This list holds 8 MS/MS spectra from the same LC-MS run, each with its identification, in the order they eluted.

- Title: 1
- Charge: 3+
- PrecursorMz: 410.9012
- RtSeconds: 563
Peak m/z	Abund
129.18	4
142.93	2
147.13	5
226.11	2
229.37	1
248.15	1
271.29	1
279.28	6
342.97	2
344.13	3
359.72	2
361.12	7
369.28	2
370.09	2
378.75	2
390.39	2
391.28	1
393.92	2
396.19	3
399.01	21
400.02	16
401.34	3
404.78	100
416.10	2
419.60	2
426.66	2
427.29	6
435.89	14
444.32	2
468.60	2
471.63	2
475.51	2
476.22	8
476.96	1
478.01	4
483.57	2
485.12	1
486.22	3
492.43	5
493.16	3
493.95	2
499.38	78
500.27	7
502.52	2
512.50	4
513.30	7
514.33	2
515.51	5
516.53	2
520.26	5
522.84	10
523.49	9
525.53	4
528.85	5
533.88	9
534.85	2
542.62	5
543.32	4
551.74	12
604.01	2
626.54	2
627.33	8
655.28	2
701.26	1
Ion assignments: 147.13 (y(1) +K), 476.22 (y(4) +DIT), 513.30 (b(4)), 627.33 (b(5) +N), 435.89 (b(7) 2+ +KD), 492.43 (b(8) 2+ +I), 533.88 (b(9)-H2O 2+), 404.78 (parent-H2O 3+), 514.33 (b(4) isotope)
Candidate: NRELNKDITK (0.99)
Modifications: none | Cleavages seen: 6 of 9 | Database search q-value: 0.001 | From protein: ATP-dependent RNA helicase DbpA (dbpA, A0A2T5IB93) | Order not shown by the fragments: N1-L4

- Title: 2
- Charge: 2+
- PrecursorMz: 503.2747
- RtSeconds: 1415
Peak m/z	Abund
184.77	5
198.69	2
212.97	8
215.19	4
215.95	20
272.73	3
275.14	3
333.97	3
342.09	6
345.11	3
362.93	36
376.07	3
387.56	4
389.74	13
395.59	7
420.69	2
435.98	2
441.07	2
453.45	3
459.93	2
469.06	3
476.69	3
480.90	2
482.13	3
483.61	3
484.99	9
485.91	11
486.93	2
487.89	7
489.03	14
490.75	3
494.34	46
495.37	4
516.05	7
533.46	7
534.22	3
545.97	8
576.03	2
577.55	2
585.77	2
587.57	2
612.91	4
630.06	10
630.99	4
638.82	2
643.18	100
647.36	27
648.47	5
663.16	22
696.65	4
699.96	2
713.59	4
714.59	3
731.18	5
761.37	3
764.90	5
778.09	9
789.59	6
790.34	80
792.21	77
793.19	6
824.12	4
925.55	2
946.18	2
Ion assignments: 275.14 (y(2) +QK), 376.07 (y(3) +T), 489.03 (y(4) +L), 545.97 (y(5) +G), 643.18 (y(6) +P), 790.34 (y(7) +F), 215.95 (b(2) +TN), 362.93 (b(3) +F), 459.93 (b(4) +P), 630.06 (b(6) +GL), 731.18 (b(7) +T), 494.34 (parent-H2O 2+), 630.99 (b(6) isotope)
Candidate: TNFPGLTQK (0.99)
Modifications: none | Cleavages seen: 6 of 8 | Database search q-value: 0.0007 | From protein: Pyruvate kinase (C8U37_10753, A0A2T5ILI6) | Order not shown by the fragments: T1-N2, Q8-K9

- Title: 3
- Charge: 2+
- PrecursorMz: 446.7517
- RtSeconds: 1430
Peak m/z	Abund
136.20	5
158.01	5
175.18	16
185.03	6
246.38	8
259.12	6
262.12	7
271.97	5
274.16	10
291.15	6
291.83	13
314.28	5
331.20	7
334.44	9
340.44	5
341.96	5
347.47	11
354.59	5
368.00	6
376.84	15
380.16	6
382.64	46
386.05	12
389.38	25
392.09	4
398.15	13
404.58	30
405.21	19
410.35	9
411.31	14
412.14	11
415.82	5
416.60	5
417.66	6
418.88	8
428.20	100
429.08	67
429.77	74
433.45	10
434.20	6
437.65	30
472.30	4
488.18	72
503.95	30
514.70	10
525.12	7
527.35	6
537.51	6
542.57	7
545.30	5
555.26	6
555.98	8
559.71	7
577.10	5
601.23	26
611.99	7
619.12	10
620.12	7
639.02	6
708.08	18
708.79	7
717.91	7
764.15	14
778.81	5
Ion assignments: 175.18 (y(1) +R), 274.16 (y(2) +V), 488.18 (y(4) +VD), 764.15 (y(6) +YI), 382.64 (y(6) 2+), 291.83 (b(3) +GAY), 405.21 (b(4) +I), 503.95 (b(5) +V), 619.12 (b(6) +D), 158.01 (y(1)-NH3), 601.23 (y(5) or b(6)-H2O), 437.65 (parent-H2O 2+)
Candidate: GAYIVDVR (0.99)
Modifications: none | Cleavages seen: 6 of 7 | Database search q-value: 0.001 | From protein: NADPH-dependent 2,4-dienoyl-CoA reductase/sulfur reductase-like enzyme (C8U37_10848, A0A2T5IKY5) | Order not shown by the fragments: G1-A2

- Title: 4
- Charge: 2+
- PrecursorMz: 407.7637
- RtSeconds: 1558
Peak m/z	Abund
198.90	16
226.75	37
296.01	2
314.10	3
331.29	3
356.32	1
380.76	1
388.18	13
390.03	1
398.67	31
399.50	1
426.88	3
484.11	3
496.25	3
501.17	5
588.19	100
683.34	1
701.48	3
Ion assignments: 331.29 (y(3) +GVR), 388.18 (y(4) +G), 501.17 (y(5) +L), 588.19 (y(6) +S), 701.48 (y(7) +I), 226.75 (b(2) +II), 683.34 (y(7)-H2O), 198.90 (a(2)), 398.67 (parent-H2O 2+)
Candidate: IISLGGVR (0.99)
Modifications: none | Cleavages seen: 5 of 7 | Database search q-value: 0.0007 | From protein: Ribonuclease J (rnj, A0A2T5IRE2) | Order not shown by the fragments: G6-R8

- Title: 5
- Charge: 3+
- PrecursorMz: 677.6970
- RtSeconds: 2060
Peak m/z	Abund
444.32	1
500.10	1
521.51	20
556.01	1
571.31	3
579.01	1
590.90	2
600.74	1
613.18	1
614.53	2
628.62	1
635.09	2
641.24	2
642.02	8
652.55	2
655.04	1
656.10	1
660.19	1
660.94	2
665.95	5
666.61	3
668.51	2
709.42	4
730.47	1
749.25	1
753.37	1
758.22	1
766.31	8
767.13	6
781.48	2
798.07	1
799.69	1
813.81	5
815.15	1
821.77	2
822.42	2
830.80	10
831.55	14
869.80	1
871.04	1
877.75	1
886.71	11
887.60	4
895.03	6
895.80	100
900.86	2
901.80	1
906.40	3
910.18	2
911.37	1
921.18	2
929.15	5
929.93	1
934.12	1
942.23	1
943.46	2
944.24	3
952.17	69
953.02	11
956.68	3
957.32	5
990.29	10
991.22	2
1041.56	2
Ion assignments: 521.51 (y(8) 2+), 652.55 (y(10) 2+ +FD), 709.42 (y(11) 2+ +N), 766.31 (y(12) 2+ +N), 830.80 (y(13) 2+ +E), 895.80 (y(14) 2+ +E), 952.17 (y(15) 2+ +I), 990.29 (b(8)), 665.95 (b(11) 2+ +IIN), 929.15 (b(15) 2+), 886.71 (y(14)-H2O 2+), 991.22 (b(8) isotope)
Candidate: KIEENNFDIINQIRER (0.99)
Modifications: none | Cleavages seen: 9 of 15 | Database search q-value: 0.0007 | From protein: Cyclic-di-AMP phosphodiesterase (C8U37_11363, A0A2T5IIK3) | Order not shown by the fragments: F7-D8, I9-N11, Q12-E15

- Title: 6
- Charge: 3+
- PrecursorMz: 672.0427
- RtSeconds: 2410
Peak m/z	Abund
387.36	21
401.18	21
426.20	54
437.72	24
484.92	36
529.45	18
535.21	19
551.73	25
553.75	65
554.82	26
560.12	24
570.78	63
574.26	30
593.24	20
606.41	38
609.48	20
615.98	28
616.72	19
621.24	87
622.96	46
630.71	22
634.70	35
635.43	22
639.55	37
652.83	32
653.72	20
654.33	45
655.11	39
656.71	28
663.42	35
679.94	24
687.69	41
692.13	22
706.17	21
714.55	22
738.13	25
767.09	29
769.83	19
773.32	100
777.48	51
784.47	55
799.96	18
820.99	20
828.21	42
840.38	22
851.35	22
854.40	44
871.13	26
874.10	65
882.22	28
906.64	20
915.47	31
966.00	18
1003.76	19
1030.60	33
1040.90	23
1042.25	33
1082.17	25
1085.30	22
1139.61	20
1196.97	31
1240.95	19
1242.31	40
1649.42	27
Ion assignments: 773.32 (y(7)), 387.36 (y(7) 2+), 437.72 (y(8) 2+ +T), 1030.60 (y(10) +GV), 615.98 (y(12) 2+ +SI), 915.47 (y(18) 2+), 784.47 (b(8)), 570.78 (b(12) 2+), 621.24 (b(13) 2+ +T), 828.21 (b(17) 2+), 906.64 (y(18)-H2O 2+), 635.43 (b(7)-H2O), 854.40 (b(9)-NH3)
Candidate: IAAQAVVMSIGVTPETSLAR (0.90)
Modifications: none | Cleavages seen: 6 of 19 | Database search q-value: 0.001 | From protein: NADPH-dependent 2,4-dienoyl-CoA reductase/sulfur reductase-like enzyme (C8U37_10848, A0A2T5IKY5) | Order not shown by the fragments: I1-A2, A3-M8, S9-I10, G11-V12, P14-S17, L18-R20

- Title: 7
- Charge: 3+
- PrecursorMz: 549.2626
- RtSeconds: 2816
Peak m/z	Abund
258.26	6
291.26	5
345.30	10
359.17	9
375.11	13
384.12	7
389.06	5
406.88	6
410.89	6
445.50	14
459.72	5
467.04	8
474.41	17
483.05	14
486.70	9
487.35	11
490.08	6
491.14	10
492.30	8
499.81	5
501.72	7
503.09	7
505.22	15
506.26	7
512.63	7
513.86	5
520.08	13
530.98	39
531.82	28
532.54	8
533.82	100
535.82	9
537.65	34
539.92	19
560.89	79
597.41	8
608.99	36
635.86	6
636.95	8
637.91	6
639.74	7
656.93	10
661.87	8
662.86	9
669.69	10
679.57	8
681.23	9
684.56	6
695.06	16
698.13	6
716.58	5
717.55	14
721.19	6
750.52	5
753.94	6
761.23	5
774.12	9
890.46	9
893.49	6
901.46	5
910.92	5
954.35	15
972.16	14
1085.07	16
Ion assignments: 375.11 (y(3) +NNK), 560.89 (y(4) +W), 761.23 (y(6) +SL), 445.50 (y(7) 2+ +E), 608.99 (b(5)), 972.16 (b(8) +FES), 486.70 (b(8) 2+), 1085.07 (b(9) +L), 533.82 (b(9)-H2O 2+)
Candidate: FSNM[Oxidation]IFESLWNNK (0.95)
Modifications: oxidation on M4 | Cleavages seen: 6 of 12 | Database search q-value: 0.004 | From protein: Glucose-6-phosphate 1-dehydrogenase (zwf, A0A2T5ILC9) | Order not shown by the fragments: F1-I5, N11-K13

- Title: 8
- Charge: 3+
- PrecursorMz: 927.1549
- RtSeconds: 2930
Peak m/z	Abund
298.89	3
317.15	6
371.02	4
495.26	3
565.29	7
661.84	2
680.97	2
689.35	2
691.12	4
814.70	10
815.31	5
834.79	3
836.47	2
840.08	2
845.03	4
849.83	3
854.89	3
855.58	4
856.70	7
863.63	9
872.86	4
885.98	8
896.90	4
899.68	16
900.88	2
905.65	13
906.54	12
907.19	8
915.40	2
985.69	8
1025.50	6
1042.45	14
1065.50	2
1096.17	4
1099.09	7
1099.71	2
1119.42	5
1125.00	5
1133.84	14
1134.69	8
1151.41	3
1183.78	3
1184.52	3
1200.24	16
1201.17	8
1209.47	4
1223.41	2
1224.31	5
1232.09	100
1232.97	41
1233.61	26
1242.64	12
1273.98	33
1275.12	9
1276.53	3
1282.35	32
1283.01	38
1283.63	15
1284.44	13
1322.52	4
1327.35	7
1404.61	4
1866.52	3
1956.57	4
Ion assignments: 1025.50 (y(9)), 814.70 (y(14) 2+), 985.69 (y(17) 2+ +ILD), 1042.45 (y(18) 2+ +I), 1183.78 (y(21) 2+ +VAI), 1283.01 (y(23) 2+ +TP), 855.58 (y(23) 3+), 863.63 (y(15)-H2O 2+), 495.26 (b(5)-H2O), 905.65 (b(9)-H2O), 1133.84 (b(11)-H2O or y(20) 2+), 1232.09 (y(22) 2+ or b(22) 2+)
Candidate: SKTPVAIIILDGFGWRNEM[Oxidation]M[Oxidation]GNAVK (0.90)
Modifications: oxidation on M19 and oxidation on M20 | Cleavages seen: 6 of 24 | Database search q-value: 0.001 | From protein: 2,3-bisphosphoglycerate-independent phosphoglycerate mutase (gpmI, A0A2T5IN72) | Order not shown by the fragments: S1-K2, T3-P4, V5-I7, I9-D11, G12-R16, N17-K25

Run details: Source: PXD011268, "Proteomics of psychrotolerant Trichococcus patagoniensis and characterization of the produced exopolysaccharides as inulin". The analysed material came from Trichococcus patagoniensis. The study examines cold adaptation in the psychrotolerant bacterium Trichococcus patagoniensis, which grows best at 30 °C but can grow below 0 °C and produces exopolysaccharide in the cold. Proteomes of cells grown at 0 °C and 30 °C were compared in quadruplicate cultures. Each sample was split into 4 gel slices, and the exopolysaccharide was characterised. Conditions of this sample: strain: DSM 18806T; material: cells; treatment: growth at 0 °C; extract: French press lysate, in-gel tryptic digest; fraction: gel slice b. The digestion used trypsin. MS2 spectra: CID, acquired on LTQ Orbitrap. Low-resolution MS/MS; allow 0.5 m/z on fragment masses.